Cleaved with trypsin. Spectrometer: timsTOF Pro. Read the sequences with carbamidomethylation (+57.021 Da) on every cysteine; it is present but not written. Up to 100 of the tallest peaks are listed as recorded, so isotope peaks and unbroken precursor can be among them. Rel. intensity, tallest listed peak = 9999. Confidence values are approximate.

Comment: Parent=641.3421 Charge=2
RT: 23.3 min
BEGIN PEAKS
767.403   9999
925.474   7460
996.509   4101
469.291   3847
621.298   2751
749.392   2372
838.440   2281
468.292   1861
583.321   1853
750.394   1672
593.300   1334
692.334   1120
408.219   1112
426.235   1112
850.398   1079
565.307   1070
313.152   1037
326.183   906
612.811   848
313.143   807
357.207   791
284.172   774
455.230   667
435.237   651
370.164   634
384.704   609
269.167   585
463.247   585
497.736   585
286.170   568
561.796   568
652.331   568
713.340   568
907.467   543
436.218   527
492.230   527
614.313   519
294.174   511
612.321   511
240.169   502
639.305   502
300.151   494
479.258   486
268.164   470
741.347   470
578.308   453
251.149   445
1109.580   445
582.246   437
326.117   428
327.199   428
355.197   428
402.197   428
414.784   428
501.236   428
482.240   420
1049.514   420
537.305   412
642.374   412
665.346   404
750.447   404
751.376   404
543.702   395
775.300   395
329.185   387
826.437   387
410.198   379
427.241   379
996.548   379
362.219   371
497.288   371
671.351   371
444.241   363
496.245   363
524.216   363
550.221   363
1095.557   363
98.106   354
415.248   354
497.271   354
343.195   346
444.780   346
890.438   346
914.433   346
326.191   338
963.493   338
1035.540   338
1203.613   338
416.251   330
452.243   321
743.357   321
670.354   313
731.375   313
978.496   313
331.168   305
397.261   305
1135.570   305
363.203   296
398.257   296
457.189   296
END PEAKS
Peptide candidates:
* ATLASAPSDALHK	0.99
Mods: none | Chemical formula: C55H92N16O19 | Monoisotopic mass: 1280.6725 Da | Precursor mass error: -2.2 ppm | Intensity explained: 54% | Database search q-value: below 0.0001 | Residues whose order the peaks leave open: A1-T2
Interpreted peaks:
251.149 → LH internal
268.164 → b3-18
284.172 → y2
286.170 → b3
343.195 → LASA internal
357.207 → b4
397.261 → y3
416.251 → a5
426.235 → b5-18
427.241 → b5-18 13C
444.241 → b5
463.247 → y9(2+)
468.292 → y4
497.271 → b6-18
565.307 → y5-18
583.321 → y5
612.321 → b7
621.298 → PSDALH internal
652.331 → y6-18
670.354 → y6
749.392 → y7-18
750.394 → y7-18 13C
767.403 → y7
838.440 → y8
907.467 → y9-18
925.474 → y9
978.496 → y10-18
996.509 → y10
1109.580 → y11
1135.570 → b12